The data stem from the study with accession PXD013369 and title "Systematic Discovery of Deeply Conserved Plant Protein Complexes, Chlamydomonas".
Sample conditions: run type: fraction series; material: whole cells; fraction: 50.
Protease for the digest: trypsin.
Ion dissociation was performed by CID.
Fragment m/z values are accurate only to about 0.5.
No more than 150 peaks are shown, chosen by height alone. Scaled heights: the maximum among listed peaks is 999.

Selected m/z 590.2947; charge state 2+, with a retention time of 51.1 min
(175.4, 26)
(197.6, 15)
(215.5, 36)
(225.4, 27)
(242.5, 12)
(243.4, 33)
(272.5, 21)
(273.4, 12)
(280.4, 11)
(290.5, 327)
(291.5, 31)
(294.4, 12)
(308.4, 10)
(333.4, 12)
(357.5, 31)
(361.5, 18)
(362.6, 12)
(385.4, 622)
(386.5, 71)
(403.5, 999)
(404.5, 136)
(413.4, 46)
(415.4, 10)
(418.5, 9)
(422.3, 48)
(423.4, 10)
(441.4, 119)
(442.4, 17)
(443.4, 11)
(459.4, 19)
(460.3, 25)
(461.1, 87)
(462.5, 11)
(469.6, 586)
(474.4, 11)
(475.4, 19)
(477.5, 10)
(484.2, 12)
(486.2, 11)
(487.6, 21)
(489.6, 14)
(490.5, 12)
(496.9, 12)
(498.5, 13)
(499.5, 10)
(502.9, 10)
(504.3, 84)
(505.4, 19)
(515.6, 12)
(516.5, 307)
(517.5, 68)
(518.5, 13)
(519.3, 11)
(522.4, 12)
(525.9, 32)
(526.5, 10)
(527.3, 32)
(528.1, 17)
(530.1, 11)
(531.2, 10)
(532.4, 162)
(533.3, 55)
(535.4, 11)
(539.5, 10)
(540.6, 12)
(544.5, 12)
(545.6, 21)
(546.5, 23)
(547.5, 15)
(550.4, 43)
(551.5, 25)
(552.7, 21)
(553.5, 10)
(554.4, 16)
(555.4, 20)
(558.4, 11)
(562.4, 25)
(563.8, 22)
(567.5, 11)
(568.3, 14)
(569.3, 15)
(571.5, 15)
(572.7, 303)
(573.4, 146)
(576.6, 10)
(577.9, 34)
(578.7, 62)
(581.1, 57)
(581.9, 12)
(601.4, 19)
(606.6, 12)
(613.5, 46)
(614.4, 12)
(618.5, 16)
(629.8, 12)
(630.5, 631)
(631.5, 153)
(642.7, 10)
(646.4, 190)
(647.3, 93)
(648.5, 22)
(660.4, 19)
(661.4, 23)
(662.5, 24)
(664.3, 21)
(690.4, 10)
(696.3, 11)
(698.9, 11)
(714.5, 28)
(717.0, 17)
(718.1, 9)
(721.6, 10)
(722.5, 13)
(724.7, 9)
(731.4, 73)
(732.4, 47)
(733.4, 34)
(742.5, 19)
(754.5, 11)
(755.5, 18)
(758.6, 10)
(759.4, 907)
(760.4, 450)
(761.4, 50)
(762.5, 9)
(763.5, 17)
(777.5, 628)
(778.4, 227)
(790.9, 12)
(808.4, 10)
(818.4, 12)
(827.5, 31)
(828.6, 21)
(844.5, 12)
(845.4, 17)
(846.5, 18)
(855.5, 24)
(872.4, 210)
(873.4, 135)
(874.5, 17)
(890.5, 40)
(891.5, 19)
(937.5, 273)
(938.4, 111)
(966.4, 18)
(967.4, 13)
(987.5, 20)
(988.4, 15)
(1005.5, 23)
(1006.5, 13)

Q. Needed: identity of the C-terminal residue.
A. Arginine, i.e. R.

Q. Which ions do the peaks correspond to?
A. 175.4 is y(1), 243.4 is b(2), 290.5 is y(2), 385.4 is b(3)-H2O or y(3)-H2O, 403.5 is y(3) or b(3), 469.6 is y(7)++, 516.5 is y(4), 517.5 is y(4) isotope, 532.4 is b(4)-H2O, 533.3 is b(4)-H2O isotope, 550.4 is b(4), 613.5 is y(5)-NH3, 614.4 is y(5)-NH3 isotope, 630.5 is y(5), 631.5 is y(5) isotope, 646.4 is b(5)-H2O, 647.3 is b(5)-H2O isotope, 664.3 is b(5), 777.5 is y(6) or b(6), 872.4 is b(7)-H2O, 873.4 is b(7)-H2O isotope, 890.5 is b(7), 891.5 is b(7) isotope, 937.5 is y(7), 938.4 is y(7) isotope, 1005.5 is b(8), 1006.5 is b(8) isotope

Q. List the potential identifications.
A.
1. ELC(+57.02)FNILDR (0.99)